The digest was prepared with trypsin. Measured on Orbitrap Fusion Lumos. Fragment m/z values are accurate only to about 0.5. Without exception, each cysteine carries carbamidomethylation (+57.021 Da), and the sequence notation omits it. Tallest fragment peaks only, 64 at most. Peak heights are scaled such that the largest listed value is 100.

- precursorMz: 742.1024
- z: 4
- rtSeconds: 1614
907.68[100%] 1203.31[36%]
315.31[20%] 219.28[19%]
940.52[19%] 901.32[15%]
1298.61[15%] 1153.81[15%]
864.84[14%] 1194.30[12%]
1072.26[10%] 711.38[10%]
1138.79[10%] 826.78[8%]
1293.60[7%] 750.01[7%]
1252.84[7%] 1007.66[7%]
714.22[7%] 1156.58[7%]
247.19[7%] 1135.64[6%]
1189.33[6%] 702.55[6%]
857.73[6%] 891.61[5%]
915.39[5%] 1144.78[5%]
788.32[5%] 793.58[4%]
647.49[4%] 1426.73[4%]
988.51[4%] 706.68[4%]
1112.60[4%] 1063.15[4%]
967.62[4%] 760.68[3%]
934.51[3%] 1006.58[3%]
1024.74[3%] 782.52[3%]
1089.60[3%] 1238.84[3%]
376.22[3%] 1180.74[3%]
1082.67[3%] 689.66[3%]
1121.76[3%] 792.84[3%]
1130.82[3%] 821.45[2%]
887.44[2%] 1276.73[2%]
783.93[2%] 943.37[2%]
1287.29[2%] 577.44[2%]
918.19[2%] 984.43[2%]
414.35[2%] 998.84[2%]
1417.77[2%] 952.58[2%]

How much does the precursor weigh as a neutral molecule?
Result 2964.380 Da; calc: (m/z − 1.00728) × 4.

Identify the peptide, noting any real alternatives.
FVEIDDERETPAHKYEDGQEYVPAK - firm, 99%

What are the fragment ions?
a2: 219.28
b2: 247.19
y3: 315.31
b3: 376.22
y4: 414.35
y5: 577.44
b18(3+): 711.38
y21(3+): 826.78
y8: 891.61
y23-18(3+): 901.32
y24(3+) or b24(3+): 940.52
y9-18: 988.51
y9: 1006.58
b19(2+): 1130.82
y10: 1135.64
b21(2+): 1276.73
y11: 1298.61
y12: 1426.73

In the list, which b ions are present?
b2, b3, b18, b19 and b21.

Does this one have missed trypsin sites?
2, namely after R8 and K14.

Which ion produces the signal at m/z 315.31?
The peak at m/z 315.31 comes from y3, that is, the last 3 residues (PAK), charge 1+.